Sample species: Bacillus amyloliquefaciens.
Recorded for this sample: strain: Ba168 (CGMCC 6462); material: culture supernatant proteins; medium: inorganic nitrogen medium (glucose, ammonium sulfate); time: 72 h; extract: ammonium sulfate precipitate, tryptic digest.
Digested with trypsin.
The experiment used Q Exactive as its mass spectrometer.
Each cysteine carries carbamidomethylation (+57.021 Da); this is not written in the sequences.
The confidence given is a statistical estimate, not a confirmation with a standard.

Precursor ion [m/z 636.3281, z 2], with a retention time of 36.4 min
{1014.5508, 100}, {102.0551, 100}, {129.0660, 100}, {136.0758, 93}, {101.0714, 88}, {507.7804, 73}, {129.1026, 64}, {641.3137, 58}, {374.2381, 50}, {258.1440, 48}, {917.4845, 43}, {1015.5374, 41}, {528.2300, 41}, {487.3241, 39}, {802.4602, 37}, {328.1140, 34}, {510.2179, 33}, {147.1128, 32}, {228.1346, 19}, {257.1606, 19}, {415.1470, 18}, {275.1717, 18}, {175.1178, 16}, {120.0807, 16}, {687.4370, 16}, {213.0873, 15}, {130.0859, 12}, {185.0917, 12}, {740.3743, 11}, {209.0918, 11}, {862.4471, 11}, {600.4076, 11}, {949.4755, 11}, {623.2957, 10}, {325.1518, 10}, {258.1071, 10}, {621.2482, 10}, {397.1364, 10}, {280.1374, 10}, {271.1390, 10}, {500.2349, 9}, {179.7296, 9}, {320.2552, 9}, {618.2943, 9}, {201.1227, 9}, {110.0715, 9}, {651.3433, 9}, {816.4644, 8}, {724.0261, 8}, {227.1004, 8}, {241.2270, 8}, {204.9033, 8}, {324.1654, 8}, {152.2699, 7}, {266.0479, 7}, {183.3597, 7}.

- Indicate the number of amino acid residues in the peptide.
  Residues: 12.

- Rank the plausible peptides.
  GAEPDDSIIVQK (99%)

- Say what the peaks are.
  101.0714: a2, 102.0551: imm. E, 129.0660: b2, 129.1026: y1-H2O, 130.0859: y1-NH3, 147.1128: y1, 185.0917: int(PD-CO), 201.1227: int(SI), 209.0918: int(EP-H2O), 213.0873: int(PD), 227.1004: int(EP), 228.1346: int(VQ), 257.1606: y2-H2O, 258.1071: b3, 258.1440: y2-NH3, 275.1717: y2, 328.1140: int(PDD), 374.2381: y3, 415.1470: int(PDDS), 487.3241: y4, 507.7804: y9 2+, 528.2300: int(PDDSI), 600.4076: y5, 641.3137: int(PDDSII), 687.4370: y6, 802.4602: y7, 917.4845: y8, 1014.5508: y9

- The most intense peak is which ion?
  m/z 1014.5508 is assigned as y9, that is, the last 9 residues (PDDSIIVQK), charge 1+.

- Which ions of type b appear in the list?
  b2 and b3.